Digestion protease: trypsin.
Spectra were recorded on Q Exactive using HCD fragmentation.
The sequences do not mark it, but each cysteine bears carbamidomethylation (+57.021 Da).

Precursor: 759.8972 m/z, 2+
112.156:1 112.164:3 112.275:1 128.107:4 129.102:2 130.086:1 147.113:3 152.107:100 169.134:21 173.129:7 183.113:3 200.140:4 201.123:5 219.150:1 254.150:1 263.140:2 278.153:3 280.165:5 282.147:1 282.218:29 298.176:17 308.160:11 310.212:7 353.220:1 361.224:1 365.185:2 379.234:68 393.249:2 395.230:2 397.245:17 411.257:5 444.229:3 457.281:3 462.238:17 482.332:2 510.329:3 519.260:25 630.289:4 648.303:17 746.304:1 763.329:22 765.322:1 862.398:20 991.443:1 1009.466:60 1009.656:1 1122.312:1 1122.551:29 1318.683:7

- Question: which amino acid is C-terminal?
  Lysine [K].

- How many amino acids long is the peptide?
  Its length is 13 residues.

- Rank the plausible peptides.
  VTK(+68.03)IFVDEGPSMK (99%)

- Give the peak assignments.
  147.113: y1 | 278.153: y2 | 365.185: y3 | 462.238: y4 | 519.260: y5 | 648.303: y6 | 763.329: y7 | 862.398: y8 | 1009.466: y9 | 1122.551: y10 | 1318.683: y11 | 201.123: b2 | 397.245: b3 | 510.329: b4 | 129.102: y1-18 | 130.086: y1-17 | 444.229: y4-18 | 630.289: y6-18 | 746.304: y7-17 | 183.113: b2-18 | 379.234: b3-18 | 173.129: a2 | 482.332: a4 | 280.165: internal-TK(+68.03)-18 | 282.218: internal-K(+68.03)I-28 | 298.176: internal-TK(+68.03) | 310.212: internal-K(+68.03)I | 457.281: internal-K(+68.03)IF

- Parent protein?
  Large ribosomal subunit protein uL22 (rplV, P61177), residues 71 to 83.

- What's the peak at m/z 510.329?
  That's b4 at m/z 510.329, in other words the first 4 residues (VTKI), charge 1+.